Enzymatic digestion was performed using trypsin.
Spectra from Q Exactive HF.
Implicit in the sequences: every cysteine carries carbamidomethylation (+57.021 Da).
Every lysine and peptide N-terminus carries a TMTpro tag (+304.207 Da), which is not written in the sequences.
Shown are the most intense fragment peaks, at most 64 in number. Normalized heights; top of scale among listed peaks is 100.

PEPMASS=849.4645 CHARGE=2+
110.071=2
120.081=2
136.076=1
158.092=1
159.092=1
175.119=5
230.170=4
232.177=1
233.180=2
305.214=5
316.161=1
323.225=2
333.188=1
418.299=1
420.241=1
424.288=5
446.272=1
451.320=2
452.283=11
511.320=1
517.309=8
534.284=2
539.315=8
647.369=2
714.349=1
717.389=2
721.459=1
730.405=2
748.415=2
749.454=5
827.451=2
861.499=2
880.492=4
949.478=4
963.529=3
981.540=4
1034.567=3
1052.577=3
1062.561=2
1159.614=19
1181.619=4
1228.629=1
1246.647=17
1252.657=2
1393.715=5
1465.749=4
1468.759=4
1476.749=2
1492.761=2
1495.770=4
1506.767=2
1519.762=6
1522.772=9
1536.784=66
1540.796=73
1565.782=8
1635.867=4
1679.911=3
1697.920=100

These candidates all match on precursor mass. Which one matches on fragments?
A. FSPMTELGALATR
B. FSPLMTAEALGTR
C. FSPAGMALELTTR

B: FSPLMTAEALGTR.

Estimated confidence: very strong
Annotated peaks: imm. F at 120.081; y1-NH3 at 158.092; y1 at 175.119; intact tag at 305.214; y3-NH3 at 316.161; y3 at 333.188; a1 at 424.288; y4 at 446.272; b1 at 452.283; a2 at 511.320; y5 at 517.309; b2 at 539.315; y7 at 717.389; a4 at 721.459; b4 at 749.454; b5 at 880.492; y9 at 949.478; b6-H2O at 963.529; b6 at 981.540; b7-H2O at 1034.567; b7 at 1052.577; y10 at 1062.561; y11 at 1159.614; b8 at 1181.619; y12-H2O at 1228.629; y12 at 1246.647; b9 at 1252.657; parent at 1697.920